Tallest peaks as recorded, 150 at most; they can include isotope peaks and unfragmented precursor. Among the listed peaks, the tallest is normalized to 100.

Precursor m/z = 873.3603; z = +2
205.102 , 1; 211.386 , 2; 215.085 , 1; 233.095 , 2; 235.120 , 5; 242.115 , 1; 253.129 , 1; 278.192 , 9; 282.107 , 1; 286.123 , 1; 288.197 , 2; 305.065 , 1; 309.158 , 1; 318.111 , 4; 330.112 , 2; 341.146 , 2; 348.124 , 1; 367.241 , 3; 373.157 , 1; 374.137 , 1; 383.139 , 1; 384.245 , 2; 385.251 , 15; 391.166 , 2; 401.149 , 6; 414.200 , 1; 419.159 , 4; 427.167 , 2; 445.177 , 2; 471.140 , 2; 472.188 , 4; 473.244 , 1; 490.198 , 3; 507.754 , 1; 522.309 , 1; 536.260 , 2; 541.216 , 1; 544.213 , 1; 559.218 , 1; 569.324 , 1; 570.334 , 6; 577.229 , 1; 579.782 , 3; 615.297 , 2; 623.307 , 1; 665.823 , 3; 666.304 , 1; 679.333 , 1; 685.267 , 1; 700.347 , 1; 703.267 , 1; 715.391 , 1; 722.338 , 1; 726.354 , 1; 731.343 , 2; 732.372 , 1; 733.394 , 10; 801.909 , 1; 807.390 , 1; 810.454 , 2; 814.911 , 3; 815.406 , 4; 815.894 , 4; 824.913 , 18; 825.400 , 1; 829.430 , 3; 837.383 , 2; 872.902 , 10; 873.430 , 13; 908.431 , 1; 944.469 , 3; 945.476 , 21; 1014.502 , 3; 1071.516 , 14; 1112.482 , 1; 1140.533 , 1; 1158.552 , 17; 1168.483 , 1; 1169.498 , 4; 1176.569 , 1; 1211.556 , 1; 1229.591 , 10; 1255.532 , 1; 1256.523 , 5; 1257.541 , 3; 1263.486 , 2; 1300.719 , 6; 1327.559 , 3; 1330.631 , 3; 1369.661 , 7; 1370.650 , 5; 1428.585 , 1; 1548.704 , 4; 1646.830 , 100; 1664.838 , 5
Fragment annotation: 945.476 y8 | 1158.552 y11-H3PO4 | 385.251 y3 | 1071.516 y10-H3PO4 | 733.394 y6 | 1229.591 y12-H3PO4 | 401.149 b4-H2O | 570.334 y5 | 1256.523 y11 | 235.120 int(PH) | 1169.498 y10 | 419.159 b4 | 318.111 b3 | 472.188 b5-H2O | 665.823 y13-H3PO4²⁺ | 1330.631 y13-H3PO4 | 1014.502 y9-H3PO4 | 579.782 y11-H3PO4²⁺ | 1327.559 y12 | 367.241 y3-H2O | 490.198 b5 | 330.112 int(DMT-H2O) | 731.343 y14-H3PO4²⁺ | 233.095 int(MT) | 288.197 y2 | 615.297 y12-H3PO4²⁺ | 536.260 y10-H3PO4²⁺ | 1263.486 b13-H3PO4 | 391.166 a4 | 215.085 int(MT-H2O) | 559.218 b6-H2O | 507.754 y9-H3PO4²⁺ | 348.124 int(DMT) | 703.267 b8-H3PO4 | 1112.482 y9 | 577.229 b6 | 473.244 y8²⁺ | 205.102 int(MT-CO)
Match: ADMTASGS[+79.9663]PDYGQPHK[+4.0251]
Posterior probability: 0.99
Molecular formula: C69H101[2H]4N20O29PS
Monoisotopic mass: 1744.7066 Da
Residues whose order the peaks leave open: A1-M3, P9-D10, G12-Q13, H15-K16

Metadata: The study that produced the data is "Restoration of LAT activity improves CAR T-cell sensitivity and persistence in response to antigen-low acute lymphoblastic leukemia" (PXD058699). The sample analysed here came from Homo sapiens. The enzyme used for digestion was trypsin. Mass spectrometer used: Q Exactive HF-X. Fragment m/z values are singly charged equivalents where a charge could be assigned, and as recorded otherwise.